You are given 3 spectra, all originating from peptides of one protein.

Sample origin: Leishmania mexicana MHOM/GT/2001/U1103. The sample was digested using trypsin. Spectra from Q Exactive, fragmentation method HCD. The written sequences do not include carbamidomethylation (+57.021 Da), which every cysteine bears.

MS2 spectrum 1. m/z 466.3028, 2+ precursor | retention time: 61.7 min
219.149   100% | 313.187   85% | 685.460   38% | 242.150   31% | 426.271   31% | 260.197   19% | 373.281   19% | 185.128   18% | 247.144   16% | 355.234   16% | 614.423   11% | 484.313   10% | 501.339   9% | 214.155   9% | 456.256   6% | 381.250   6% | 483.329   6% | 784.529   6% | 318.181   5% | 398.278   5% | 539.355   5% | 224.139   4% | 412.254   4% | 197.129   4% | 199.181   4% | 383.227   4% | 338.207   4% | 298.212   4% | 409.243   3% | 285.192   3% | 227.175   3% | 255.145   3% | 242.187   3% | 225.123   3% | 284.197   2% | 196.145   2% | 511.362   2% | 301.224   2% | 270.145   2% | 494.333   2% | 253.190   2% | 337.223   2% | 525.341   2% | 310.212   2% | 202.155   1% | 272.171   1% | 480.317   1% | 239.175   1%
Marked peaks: 260.197 y2 | 373.281 y3 | 501.339 y4 | 614.423 y5 | 685.460 y6 | 784.529 y7 | 247.144 b2 | 318.181 b3 | 242.187 y2-H2O | 483.329 y4-H2O | 484.313 y4-NH3 | 219.149 a2 | 185.128 internal AL | 199.181 internal LL-CO | 214.155 internal LQ-CO | 227.175 internal LL | 242.150 internal LQ | 284.197 internal VAL | 313.187 internal ALQ | 355.234 internal LQL | 412.254 internal VALQ | 426.271 internal ALQL
Putative IDs:
1. FVALQLLK	99%

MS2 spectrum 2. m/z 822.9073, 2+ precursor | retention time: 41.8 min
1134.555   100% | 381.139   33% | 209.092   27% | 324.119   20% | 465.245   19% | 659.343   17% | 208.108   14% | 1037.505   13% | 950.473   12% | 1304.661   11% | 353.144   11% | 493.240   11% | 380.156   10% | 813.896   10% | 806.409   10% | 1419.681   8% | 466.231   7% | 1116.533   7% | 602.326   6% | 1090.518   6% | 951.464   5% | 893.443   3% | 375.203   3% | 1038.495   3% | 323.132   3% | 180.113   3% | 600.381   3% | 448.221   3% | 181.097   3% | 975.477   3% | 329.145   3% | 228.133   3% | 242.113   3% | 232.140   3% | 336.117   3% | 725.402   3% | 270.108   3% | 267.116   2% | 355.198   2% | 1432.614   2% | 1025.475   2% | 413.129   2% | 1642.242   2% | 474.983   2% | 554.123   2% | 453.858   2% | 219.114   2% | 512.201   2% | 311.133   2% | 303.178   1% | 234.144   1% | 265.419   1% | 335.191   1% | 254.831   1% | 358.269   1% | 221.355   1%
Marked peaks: 232.140 y2 | 303.178 y3 | 602.326 y6 | 659.343 y7 | 806.409 y8 | 893.443 y9 | 950.473 y10 | 1037.505 y11 | 1134.555 y12 | 1304.661 y14 | 1419.681 y15 | 1116.533 y12-H2O | 208.108 b2-H2O | 209.092 b2-NH3 | 323.132 b3-H2O | 324.119 b3-NH3 | 380.156 b4-H2O | 381.139 b4-NH3 | 493.240 b5-H2O | 1025.475 b11-H2O | 813.896 precursor-H2O++ | 242.113 internal PSG | 270.108 internal PDG | 329.145 internal PSGS | 355.198 internal GLPS
Putative IDs:
1. QPDGLPSGSFGPTTAGR	99%

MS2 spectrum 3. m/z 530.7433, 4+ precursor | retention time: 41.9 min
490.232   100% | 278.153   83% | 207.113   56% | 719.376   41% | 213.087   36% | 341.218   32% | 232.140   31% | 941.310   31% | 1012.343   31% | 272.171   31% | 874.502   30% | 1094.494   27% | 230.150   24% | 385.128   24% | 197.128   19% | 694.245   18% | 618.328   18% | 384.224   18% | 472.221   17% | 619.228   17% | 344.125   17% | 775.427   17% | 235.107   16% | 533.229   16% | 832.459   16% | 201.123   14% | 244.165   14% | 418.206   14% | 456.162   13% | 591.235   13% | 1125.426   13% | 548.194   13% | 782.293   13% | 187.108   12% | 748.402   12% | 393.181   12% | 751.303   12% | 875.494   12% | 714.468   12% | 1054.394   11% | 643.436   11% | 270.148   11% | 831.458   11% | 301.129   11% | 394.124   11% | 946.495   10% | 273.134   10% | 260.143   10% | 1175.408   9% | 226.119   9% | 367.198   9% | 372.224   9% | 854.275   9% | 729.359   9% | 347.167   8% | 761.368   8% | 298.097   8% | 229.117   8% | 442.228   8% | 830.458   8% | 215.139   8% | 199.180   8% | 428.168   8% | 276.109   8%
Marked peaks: 278.153 y2 | 393.181 y3 | 490.232 y4 | 618.328 y5 | 719.376 y6 | 832.459 y7 | 235.107 b2 | 619.228 b5 | 782.293 b6 | 1175.408 b9 | 260.143 y2-H2O | 472.221 y4-H2O | 207.113 a2 | 591.235 a5 | 344.125 internal PDM | 385.128 internal SCH | 394.124 internal YDD | 442.228 internal TKPD | 456.162 internal ASCH | 548.194 internal SCHY
Putative IDs:
1. YASCHYYDDLITKPDMK	99%

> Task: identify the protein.
fumarate hydratase (LMXM_24_0320, E9AWM1).

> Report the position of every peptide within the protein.
FVALQLLK (94-101), YASCHYYDDLITKPDMK (256-272), QPDGLPSGSFGPTTAGR (438-454).

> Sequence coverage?
They account for 42 of the protein's 549 residues (8%).